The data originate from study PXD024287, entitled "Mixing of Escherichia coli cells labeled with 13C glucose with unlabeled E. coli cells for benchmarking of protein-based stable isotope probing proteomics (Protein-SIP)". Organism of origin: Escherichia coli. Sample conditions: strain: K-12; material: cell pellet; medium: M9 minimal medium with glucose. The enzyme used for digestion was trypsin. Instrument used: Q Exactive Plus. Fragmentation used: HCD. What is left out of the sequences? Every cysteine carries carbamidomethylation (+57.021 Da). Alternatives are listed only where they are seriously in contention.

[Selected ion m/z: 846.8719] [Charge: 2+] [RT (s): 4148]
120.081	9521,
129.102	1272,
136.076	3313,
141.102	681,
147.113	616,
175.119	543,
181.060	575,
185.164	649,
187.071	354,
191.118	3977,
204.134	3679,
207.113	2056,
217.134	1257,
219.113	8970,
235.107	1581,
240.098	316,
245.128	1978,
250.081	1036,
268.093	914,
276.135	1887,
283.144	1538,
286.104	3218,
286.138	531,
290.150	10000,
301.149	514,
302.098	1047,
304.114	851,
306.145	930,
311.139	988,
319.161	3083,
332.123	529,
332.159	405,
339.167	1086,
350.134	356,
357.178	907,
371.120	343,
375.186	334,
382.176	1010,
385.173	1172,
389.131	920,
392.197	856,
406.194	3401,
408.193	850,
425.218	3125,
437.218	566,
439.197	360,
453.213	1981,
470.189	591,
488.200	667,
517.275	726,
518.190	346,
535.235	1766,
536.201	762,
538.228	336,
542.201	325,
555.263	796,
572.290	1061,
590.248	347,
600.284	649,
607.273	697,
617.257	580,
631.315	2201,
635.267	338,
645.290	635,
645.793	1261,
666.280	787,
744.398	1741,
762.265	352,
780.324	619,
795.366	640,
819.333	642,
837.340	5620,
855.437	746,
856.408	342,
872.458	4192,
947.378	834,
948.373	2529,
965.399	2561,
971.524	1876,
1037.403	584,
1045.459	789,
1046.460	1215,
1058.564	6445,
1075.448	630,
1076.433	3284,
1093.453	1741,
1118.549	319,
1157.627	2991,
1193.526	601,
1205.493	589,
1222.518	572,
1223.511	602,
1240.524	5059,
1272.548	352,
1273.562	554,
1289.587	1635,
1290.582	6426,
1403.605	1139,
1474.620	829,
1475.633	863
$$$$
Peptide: FAAYFQQGNMESN[+0.9840]GK (very high)
Monoisotopic mass: 1691.7250 Da | Intensity explained: 59% | From protein: Glucose-6-phosphate isomerase (pgi, P0A6T2) | Protein positions: 345-359
Assigned peaks: imm(F) = 120.081 | y(1)-H2O+ = 129.102 | imm(Y) = 136.076 | y(1)+ = 147.113 | a(2)+ = 191.118 | y(2)+ = 204.134 | int. AY-CO = 207.113 | b(2)+ = 219.113 | int. AY = 235.107 | int. FQ = 276.135 | int. YF-CO = 283.144 | b(3)+ = 290.150 | y(3)-H2O+ = 301.149 | int. AAY = 306.145 | int. YF = 311.139 | y(3)+ = 319.161 | int. AYF = 382.176 | int. ESN[+0.9840]G = 389.131 | y(4)+ = 406.194 | a(4)+ = 425.218 | int. YFQ = 439.197 | b(4)+ = 453.213 | y(5)+ = 535.235 | y(10)-H2O++ = 538.228 | a(5)+ = 572.290 | b(5)+ = 600.284 | y(6)+ = 666.280 | y(7)+ = 780.324 | y(8)-H2O+ = 819.333 | y(8)+ = 837.340 | b(7)+ = 856.408 | y(9)-NH3+ = 948.373 | y(9)+ = 965.399 | y(10)-H2O+ = 1075.448 | y(10)-NH3+ = 1076.433 | y(10)+ = 1093.453 | y(11)-H2O+ = 1222.518 | y(11)-NH3+ = 1223.511 | y(11)+ = 1240.524 | y(13)+ = 1474.620 | y(13)+ iso1 = 1475.633